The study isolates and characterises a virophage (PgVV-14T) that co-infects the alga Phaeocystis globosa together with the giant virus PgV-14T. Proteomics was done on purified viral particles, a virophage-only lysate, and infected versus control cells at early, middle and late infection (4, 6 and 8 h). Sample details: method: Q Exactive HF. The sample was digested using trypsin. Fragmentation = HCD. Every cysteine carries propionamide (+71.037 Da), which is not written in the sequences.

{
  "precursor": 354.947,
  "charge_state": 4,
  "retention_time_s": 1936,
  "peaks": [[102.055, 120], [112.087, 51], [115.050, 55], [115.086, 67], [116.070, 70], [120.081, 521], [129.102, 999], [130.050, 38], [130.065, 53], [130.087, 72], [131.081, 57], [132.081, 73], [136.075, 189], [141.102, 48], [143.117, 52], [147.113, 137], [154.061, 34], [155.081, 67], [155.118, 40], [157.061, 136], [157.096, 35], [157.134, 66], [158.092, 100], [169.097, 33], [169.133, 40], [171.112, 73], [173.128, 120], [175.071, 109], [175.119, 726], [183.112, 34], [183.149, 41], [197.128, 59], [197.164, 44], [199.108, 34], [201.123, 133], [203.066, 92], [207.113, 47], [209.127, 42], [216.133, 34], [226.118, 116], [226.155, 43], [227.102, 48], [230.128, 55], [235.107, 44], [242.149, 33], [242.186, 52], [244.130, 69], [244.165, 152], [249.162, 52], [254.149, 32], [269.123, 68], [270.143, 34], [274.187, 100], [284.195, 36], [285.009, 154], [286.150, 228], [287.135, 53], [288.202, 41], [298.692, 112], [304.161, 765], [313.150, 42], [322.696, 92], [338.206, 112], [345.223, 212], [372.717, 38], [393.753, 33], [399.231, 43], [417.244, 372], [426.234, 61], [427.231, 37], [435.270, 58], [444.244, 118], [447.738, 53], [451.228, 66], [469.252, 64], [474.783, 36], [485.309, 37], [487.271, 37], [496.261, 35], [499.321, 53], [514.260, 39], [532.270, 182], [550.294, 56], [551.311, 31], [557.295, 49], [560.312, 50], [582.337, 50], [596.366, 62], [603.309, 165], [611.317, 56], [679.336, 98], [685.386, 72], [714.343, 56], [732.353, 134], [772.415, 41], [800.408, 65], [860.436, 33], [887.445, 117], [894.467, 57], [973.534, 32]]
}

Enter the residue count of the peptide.
12 residues in total.

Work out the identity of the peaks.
[(175.119, "y1 +R"), (304.161, "y2 +E"), (417.244, "y3 +I"), (209.127, "y3^2"), (532.270, "y4 +D"), (603.309, "y5 +A"), (732.353, "y6 +E"), (860.436, "y7 +K"), (973.534, "y8 +L"), (487.271, "y8^2"), (551.311, "y9^2 +K"), (201.123, "b2 +LS"), (444.244, "b4 +DK"), (158.092, "y1-NH3"), (286.150, "y2-H2O"), (287.135, "y2-NH3"), (399.231, "y3-H2O"), (514.260, "y4-H2O"), (714.343, "y6-H2O"), (183.112, "b2-H2O"), (426.234, "b4-H2O"), (173.128, "a2"), (485.309, "int. DKLK"), (499.321, "int. KLKE"), (102.055, "imm. E"), (112.087, "imm. R-NH3")]

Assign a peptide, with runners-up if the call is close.
LSDKLKEADIER
Assignment confidence: very high, 99%
Other candidates: -